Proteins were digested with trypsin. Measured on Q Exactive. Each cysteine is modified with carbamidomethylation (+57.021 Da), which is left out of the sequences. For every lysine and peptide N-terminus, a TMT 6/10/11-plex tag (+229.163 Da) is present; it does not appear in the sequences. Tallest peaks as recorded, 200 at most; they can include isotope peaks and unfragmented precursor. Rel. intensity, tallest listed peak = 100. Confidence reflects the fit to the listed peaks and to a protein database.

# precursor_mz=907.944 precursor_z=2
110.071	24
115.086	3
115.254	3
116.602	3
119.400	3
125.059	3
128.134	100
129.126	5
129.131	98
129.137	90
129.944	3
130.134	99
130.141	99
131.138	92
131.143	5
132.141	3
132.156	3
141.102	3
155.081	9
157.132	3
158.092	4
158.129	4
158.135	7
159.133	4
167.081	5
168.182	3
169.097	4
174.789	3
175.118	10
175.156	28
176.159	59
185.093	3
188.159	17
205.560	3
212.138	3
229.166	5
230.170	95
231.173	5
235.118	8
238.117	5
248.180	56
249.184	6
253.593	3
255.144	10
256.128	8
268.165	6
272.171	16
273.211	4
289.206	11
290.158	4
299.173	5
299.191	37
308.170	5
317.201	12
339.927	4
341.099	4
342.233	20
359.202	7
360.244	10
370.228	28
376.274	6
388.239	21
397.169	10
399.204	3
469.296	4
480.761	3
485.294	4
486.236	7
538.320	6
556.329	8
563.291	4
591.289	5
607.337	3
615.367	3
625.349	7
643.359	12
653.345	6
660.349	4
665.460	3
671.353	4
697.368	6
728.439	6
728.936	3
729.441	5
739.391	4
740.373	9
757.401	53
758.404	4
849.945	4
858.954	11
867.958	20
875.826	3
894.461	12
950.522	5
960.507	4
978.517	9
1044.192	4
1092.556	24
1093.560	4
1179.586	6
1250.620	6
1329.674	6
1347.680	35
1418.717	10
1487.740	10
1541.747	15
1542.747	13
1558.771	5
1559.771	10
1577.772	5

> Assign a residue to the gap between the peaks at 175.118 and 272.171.
The residue mass of proline (P) is 97.053, which matches the gap of 97.053.

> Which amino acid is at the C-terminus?
Arginine (R).

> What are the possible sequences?
S[Phospho]APASPTHPGLMSPR [near certain, 98%]

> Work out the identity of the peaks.
110.07 → immonium H
128.13 → reporter ion
129.13 → reporter ion
129.13 → reporter ion
129.14 → reporter ion
130.13 → reporter ion
130.14 → reporter ion
131.14 → reporter ion
131.14 → reporter ion
132.14 → reporter ion 13C
158.09 → y1-NH3
175.12 → y1
230.17 → cleaved tag
231.17 → cleaved tag 13C
238.12 → int PAS-H2O
255.14 → y2-NH3
256.13 → int PAS
268.17 → int PGL
272.17 → y2
359.20 → y3
370.23 → b2-H3PO4
397.17 → b1
399.20 → int PGLM
480.76 → b8-H3PO4++
486.24 → int PGLMS
538.32 → b4-H3PO4
591.29 → int PASPTH
625.35 → b5-H3PO4
660.35 → y6
739.39 → y7-H2O
740.37 → y7-NH3
757.40 → y7
758.40 → y7 13C
858.95 → precursor-H3PO4++
894.46 → y8
960.51 → b8-H3PO4
1092.56 → y10
1093.56 → y10 13C
1179.59 → y11
1250.62 → y12
1329.67 → y13-H2O
1347.68 → y13
1418.72 → y14

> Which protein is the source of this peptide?
Forkhead box protein K1 (FOXK1, P85037), residues 416 to 430.

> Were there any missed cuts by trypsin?
No.

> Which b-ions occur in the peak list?
b1.

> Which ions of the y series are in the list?
y1, y2, y3, y6, y7, y8, y10, y11, y12, y13 and y14.